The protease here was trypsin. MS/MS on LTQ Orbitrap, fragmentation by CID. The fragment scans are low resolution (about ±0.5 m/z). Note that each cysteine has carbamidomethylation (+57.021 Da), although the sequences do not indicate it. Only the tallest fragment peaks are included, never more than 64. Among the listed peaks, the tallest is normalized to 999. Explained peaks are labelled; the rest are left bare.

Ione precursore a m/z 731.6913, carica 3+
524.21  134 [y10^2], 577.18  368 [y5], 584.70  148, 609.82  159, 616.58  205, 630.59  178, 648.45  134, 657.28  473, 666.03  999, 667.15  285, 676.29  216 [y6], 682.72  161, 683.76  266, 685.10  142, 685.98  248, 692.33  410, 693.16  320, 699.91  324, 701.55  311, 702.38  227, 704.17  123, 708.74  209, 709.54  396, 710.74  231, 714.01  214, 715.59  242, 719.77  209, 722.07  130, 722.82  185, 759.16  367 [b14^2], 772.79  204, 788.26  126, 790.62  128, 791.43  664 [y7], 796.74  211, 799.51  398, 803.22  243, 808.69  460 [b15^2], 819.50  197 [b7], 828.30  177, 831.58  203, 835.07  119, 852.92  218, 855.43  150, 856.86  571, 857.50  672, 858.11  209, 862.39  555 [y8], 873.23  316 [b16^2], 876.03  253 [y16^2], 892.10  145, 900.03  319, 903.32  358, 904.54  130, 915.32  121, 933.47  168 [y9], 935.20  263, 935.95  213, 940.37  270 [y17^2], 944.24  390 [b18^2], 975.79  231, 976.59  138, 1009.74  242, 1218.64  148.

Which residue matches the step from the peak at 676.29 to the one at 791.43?
Gap of 115.14 observed, consistent with residue mass 115.03 for aspartate (D).

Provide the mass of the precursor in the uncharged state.
2192.052 Da; that is (m/z − 1.00728) times 3.

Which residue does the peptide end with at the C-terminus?
Arginine (R).

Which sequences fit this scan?
EIAETKM(ox)VDLNAADVEAAMR
Confidence: very high

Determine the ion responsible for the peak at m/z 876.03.
Ion y16^2 is the peak at m/z 876.03: the last 16 residues (TKMVDLNAADVEAAMR), charge 2+.

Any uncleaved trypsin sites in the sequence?
1 (after K6).

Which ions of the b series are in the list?
b7, b14, b15, b16 and b18.

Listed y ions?
y5, y6, y7, y8, y9, y10, y16 and y17.